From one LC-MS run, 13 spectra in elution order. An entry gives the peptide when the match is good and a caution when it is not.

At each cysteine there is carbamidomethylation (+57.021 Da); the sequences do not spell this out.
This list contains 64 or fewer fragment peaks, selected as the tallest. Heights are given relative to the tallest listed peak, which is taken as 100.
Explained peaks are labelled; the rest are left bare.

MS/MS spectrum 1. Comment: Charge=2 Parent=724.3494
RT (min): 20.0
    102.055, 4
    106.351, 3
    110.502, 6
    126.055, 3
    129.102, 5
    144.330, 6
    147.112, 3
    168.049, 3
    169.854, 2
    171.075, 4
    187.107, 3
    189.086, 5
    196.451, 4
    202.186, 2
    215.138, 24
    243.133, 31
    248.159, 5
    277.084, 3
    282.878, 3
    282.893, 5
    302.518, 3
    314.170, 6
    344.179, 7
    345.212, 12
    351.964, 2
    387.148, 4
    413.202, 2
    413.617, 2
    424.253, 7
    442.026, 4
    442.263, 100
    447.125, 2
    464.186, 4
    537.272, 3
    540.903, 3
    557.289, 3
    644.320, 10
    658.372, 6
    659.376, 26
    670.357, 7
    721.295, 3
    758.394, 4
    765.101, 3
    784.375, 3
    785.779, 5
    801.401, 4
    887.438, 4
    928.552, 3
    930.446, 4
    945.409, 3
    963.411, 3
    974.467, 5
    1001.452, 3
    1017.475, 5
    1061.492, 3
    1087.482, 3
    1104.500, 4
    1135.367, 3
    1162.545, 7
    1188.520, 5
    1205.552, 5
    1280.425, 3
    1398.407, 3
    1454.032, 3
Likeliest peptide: not identified

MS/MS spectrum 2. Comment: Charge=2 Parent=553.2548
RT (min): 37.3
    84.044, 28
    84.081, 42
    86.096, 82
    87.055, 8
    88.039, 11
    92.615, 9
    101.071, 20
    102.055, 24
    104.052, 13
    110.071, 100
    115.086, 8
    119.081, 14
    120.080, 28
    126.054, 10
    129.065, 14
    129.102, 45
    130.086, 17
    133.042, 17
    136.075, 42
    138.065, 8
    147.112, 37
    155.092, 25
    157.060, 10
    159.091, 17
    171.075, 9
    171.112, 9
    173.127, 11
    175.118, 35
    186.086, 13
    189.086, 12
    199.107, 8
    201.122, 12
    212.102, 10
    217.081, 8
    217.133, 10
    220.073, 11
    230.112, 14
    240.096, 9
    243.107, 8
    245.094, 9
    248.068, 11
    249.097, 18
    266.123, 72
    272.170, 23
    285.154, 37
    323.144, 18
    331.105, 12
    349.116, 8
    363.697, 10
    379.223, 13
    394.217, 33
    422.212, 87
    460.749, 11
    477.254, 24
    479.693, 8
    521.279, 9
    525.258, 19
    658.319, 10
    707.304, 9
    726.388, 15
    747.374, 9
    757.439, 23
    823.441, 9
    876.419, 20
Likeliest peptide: no confident match

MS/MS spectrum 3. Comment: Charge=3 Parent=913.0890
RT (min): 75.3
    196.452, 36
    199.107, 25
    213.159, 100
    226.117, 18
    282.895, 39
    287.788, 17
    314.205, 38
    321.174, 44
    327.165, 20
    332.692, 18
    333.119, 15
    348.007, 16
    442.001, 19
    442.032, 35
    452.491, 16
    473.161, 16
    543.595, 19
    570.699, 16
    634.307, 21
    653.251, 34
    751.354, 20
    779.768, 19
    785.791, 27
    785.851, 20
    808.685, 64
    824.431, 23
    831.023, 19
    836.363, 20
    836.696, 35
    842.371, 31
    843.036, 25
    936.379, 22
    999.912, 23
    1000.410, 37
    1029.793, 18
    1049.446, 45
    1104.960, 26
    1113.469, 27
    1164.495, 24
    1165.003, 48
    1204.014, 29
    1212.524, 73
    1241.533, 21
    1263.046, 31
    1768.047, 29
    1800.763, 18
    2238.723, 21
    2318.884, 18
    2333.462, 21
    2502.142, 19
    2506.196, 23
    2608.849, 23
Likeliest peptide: unknown

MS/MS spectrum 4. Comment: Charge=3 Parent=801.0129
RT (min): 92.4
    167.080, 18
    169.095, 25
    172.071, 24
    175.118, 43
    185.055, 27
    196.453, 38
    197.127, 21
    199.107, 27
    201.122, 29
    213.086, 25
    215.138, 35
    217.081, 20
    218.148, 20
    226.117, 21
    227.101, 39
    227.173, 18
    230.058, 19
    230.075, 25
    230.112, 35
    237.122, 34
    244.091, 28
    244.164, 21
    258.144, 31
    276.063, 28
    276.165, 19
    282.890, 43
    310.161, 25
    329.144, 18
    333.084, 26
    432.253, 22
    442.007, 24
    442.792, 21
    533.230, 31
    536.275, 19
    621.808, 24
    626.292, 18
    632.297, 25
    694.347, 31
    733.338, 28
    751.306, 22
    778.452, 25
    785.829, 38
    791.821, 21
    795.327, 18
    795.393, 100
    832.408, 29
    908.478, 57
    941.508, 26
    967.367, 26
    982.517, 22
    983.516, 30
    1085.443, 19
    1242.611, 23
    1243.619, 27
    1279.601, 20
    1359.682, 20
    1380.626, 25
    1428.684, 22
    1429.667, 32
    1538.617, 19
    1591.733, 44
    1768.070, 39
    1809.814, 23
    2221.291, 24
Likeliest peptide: unassigned
Several fragments fit a peptide of similar m/z: CDGTCTIYGEGNYITFDEKR/3 at m/z 800.35, with y_1 175.12, b_2 276.06, b_3 333.08, y_3 432.25, y_5 694.35, y_7 908.48, y_10 1242.61, y_12 1428.68, y_13 1591.73

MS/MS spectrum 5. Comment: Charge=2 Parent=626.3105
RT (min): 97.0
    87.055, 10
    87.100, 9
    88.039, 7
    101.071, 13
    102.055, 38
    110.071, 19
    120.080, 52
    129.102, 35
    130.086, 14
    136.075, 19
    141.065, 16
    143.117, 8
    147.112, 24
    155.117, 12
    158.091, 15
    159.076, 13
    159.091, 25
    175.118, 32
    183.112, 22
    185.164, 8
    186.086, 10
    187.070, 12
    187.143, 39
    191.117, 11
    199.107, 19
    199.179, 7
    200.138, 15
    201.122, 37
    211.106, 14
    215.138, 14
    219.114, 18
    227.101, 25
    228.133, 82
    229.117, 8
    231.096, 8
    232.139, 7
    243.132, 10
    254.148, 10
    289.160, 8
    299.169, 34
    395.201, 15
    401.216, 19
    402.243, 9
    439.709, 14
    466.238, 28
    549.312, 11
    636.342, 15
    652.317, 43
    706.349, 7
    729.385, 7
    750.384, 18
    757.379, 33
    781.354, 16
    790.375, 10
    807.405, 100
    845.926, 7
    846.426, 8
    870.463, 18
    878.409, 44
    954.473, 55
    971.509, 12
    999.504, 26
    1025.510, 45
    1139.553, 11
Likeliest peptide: unidentified
Several fragments fit a peptide of similar m/z: LNAFGNSFLNR/2 at m/z 626.83, with y_1 175.12, b_2 228.13, y_2 289.16, b_3 299.17, y_3 402.24, y_4 549.31, y_5 636.34, y_7 807.41, y_8 954.47, y_9 1025.51, y_10 1139.55

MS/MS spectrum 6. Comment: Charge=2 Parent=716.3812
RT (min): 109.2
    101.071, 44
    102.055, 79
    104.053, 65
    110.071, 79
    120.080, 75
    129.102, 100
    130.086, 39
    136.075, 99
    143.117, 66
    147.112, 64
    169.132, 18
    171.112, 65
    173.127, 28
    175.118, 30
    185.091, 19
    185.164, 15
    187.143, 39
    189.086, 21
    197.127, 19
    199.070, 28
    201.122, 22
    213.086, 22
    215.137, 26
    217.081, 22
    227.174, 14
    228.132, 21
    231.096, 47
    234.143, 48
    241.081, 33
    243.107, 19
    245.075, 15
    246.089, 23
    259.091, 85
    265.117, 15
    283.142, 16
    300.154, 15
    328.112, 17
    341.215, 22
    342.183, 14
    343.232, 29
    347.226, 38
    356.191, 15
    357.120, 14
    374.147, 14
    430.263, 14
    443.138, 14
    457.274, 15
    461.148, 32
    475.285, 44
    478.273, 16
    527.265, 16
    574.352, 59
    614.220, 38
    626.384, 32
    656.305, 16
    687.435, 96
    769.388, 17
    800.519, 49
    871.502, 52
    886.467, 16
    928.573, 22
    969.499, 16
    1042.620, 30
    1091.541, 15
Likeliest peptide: unidentified

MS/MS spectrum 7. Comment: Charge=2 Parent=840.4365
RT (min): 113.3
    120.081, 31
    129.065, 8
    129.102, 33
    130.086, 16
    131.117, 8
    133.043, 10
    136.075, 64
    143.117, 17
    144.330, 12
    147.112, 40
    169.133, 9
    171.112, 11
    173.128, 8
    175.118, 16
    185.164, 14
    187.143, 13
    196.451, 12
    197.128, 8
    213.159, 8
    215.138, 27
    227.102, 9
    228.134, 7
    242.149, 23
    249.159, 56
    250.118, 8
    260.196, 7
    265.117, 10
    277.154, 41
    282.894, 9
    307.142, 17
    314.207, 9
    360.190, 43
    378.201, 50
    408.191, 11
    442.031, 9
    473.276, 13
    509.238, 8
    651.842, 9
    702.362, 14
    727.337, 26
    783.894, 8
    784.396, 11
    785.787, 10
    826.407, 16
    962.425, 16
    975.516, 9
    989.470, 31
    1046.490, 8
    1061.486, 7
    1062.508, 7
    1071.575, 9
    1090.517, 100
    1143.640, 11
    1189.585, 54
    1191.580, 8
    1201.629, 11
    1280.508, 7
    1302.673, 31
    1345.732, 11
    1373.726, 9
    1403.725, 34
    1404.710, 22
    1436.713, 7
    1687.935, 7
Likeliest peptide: unassigned

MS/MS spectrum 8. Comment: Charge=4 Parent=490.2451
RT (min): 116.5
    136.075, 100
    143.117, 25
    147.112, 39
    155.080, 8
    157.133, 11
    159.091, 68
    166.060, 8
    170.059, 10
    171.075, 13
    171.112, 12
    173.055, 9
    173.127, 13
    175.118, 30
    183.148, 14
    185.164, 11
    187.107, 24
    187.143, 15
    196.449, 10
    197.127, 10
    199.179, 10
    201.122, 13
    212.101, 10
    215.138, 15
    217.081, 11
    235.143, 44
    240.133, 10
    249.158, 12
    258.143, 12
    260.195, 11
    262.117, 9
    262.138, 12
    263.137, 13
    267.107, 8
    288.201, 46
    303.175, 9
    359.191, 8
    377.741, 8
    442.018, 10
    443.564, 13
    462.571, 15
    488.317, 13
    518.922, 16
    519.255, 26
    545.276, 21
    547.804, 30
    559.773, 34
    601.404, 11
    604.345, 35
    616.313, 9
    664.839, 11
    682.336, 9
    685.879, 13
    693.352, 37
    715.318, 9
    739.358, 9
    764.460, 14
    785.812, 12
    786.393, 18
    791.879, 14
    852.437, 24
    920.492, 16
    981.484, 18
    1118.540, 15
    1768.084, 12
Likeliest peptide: no reliable match

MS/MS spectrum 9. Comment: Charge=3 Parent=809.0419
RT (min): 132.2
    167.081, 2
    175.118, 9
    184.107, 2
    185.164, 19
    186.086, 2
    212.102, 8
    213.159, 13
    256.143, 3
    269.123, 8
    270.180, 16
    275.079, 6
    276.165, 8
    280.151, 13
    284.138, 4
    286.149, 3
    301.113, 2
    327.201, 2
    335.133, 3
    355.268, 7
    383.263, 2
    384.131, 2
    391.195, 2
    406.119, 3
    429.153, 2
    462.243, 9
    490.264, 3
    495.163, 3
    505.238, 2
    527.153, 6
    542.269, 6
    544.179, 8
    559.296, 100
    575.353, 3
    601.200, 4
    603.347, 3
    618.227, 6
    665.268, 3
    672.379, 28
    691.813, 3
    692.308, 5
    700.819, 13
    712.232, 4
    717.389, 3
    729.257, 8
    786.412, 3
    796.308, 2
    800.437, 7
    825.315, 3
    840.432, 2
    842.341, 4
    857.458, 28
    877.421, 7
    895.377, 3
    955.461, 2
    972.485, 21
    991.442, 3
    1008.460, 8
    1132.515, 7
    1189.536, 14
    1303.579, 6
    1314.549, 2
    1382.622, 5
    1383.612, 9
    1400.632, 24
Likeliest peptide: unknown

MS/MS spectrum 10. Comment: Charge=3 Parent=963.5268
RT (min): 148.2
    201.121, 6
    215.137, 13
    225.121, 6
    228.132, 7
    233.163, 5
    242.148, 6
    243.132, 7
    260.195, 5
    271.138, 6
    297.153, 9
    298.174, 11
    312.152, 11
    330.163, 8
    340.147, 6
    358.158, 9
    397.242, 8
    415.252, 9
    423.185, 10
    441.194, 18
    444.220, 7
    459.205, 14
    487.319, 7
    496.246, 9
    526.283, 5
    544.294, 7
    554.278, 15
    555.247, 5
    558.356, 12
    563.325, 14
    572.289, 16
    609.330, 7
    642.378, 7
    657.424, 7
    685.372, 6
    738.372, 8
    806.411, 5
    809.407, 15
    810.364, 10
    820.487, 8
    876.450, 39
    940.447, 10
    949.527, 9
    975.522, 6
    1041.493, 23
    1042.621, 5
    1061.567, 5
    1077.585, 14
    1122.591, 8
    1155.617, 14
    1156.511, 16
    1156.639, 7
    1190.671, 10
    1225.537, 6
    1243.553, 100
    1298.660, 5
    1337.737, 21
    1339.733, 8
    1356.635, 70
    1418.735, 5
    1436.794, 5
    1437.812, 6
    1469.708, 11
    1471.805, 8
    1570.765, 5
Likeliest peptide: unknown

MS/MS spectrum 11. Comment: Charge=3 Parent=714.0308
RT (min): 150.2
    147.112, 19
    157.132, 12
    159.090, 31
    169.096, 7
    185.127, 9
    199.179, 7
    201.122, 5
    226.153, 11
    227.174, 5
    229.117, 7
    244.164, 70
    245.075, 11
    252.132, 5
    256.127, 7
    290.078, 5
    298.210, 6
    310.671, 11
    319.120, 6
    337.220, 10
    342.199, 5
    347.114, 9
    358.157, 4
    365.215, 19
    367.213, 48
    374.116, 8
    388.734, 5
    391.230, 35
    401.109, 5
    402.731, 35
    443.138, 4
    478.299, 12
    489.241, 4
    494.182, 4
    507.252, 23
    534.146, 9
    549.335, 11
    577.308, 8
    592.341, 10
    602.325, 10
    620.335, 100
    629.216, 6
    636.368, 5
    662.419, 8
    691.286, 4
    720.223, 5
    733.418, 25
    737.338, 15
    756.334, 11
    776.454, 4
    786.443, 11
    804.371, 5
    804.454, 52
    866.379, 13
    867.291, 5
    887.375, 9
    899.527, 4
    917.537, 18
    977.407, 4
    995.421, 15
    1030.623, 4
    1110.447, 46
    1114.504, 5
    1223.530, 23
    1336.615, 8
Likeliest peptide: unidentified

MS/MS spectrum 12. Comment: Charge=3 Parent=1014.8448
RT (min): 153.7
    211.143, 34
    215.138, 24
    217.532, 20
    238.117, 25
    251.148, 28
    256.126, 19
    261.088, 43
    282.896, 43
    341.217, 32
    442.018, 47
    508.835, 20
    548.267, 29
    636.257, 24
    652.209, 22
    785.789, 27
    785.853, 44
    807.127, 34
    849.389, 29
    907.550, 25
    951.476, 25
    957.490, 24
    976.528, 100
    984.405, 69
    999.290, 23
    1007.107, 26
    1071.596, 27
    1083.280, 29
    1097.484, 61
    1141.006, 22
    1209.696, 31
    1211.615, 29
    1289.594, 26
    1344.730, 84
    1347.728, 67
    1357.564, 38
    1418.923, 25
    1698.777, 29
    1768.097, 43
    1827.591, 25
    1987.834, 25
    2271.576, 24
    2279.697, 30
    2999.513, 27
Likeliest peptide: unidentified

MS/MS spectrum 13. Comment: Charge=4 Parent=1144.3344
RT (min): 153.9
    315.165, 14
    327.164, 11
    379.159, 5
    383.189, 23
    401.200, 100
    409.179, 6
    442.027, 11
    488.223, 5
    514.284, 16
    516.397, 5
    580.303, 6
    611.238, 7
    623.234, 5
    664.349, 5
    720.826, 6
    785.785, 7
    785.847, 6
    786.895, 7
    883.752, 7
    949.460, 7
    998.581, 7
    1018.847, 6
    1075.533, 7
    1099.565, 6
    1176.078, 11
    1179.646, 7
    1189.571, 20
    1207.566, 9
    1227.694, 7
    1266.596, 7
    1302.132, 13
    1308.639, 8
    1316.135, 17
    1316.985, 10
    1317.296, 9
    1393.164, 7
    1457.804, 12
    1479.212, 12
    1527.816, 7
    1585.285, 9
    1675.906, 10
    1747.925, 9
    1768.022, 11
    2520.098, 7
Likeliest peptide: unidentified

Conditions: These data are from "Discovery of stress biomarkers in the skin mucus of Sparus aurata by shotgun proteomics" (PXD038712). This sample is of Sparus aurata origin. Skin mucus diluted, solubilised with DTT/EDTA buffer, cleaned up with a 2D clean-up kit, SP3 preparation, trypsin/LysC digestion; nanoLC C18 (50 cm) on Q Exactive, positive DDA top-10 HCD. Experimental condition: material: skin mucus; treatment: repeated net-handling. Digestion protease: trypsin. Mass spectrometer: Q Exactive.